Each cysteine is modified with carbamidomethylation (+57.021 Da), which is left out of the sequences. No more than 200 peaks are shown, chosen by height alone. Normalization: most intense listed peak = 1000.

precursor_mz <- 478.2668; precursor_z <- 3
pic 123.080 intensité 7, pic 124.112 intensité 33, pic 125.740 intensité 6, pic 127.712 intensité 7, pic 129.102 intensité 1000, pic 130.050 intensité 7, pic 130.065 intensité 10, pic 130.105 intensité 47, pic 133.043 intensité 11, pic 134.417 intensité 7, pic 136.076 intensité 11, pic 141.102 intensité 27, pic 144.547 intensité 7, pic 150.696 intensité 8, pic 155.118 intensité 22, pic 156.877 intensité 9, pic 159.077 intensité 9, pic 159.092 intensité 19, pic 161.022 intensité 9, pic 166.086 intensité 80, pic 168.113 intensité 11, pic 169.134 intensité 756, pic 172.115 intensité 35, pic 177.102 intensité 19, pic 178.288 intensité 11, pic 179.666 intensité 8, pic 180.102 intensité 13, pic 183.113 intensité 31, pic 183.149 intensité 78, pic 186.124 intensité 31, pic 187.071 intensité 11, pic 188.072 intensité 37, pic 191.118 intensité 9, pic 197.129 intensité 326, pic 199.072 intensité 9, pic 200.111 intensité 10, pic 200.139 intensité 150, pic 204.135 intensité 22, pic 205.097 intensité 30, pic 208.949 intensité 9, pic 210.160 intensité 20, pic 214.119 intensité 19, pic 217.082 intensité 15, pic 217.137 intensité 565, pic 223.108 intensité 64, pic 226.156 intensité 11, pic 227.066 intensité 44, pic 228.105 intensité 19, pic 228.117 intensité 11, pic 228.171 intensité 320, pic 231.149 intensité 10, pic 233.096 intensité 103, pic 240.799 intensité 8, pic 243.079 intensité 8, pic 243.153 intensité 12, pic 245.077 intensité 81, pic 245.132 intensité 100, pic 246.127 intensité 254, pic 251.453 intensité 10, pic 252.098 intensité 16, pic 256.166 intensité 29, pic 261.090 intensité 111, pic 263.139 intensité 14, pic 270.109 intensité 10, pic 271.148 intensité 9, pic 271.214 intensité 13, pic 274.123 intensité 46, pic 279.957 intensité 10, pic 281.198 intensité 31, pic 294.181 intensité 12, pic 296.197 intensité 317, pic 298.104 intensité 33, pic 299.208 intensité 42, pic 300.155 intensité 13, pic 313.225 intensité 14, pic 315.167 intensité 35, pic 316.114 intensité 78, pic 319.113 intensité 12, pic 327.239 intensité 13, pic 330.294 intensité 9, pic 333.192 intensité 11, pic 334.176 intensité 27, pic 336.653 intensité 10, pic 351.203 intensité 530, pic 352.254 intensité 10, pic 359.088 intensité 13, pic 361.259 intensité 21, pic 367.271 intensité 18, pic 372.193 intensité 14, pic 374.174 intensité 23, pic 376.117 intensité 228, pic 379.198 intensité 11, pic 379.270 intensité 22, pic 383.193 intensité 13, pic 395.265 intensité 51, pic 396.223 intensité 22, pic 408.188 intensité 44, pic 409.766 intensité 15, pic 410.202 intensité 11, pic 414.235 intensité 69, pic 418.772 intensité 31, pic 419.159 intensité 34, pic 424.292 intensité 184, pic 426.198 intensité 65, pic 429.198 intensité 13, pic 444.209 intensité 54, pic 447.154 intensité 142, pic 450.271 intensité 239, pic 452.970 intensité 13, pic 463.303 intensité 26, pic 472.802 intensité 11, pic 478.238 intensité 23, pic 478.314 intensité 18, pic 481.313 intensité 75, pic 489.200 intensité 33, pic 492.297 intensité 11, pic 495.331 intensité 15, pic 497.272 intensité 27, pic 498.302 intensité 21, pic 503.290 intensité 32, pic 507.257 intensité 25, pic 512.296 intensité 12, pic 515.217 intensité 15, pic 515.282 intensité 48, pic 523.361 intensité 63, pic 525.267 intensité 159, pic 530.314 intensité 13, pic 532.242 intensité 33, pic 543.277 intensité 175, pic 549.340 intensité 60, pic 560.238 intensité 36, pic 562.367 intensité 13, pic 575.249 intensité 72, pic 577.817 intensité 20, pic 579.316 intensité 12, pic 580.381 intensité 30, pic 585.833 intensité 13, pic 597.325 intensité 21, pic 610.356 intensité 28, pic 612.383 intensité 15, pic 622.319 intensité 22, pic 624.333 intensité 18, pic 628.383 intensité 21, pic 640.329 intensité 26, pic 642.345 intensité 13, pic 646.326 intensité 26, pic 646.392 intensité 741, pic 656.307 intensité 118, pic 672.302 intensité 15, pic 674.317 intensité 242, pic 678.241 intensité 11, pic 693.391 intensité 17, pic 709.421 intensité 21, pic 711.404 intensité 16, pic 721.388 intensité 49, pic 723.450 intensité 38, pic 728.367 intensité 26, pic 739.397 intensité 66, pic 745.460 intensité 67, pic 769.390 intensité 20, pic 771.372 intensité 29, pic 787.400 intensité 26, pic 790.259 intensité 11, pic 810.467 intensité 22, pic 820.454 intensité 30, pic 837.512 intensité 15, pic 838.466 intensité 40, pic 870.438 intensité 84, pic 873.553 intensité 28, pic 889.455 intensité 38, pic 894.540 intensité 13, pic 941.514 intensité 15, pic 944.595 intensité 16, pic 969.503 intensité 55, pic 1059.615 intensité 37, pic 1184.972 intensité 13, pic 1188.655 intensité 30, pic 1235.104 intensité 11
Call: IMEDAKVPVVKGF
Posterior probability: 0.99
Next best: nothing close
Modified residues: none | Elemental formula: C66H109N15O18S | Calculated mass: 1431.7796 Da | Mass error: -0.7 ppm | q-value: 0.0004 | Protein: Methylcrotonoyl-CoA carboxylase subunit alpha, mitochondrial (mccc-1, O45430) | Location: 139-151 | Taxon: Caenorhabditis elegans | Order not shown by the fragments: I1-M2
Fragment ions:
* 166.086 = y1
* 223.108 = y2
* 351.203 = y3
* 450.271 = y4
* 549.340 = y5
* 646.392 = y6
* 745.460 = y7
* 873.553 = y8
* 944.595 = y9
* 472.802 = y9 2+
* 1059.615 = y10
* 530.314 = y10 2+
* 1188.655 = y11
* 245.132 = b2
* 374.174 = b3
* 489.200 = b4
* 560.238 = b5
* 787.400 = b7
* 205.097 = y2-H2O
* 333.192 = y3-H2O
* 334.176 = y3-NH3
* 585.833 = y11-H2O 2+
* 769.390 = b7-H2O
* 217.137 = a2
* 532.242 = a5
* 296.197 = internal-VPV
* 298.104 = internal-EDA-H2O
* 299.208 = internal-AKV
* 315.167 = internal-DAK
* 316.114 = internal-EDA
* 327.239 = internal-VVK
* 376.117 = internal-MED
* 395.265 = internal-VPVV
* 414.235 = internal-DAKV
* 424.292 = internal-KVPV
* 444.209 = internal-EDAK
* 447.154 = internal-MEDA
* 481.313 = internal-PVVKG

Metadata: The biological source of the sample is Caenorhabditis elegans. Conditions of this sample: strain: syp-4::ha(ie29); gfp::cosa-1(meIs8); genotype: HA-tagged SYP-4, GFP-tagged COSA-1; material: meiotic nuclei from germline; time: young adult (48 hours after L1); medium: peptone-enriched nematode growth medium with E. coli OP50; treatment: bait: anti-HA antibody (SYP-4::HA); extract: anti-HA immunoprecipitation, in-gel digestion. Proteolysis was carried out with chymotrypsin.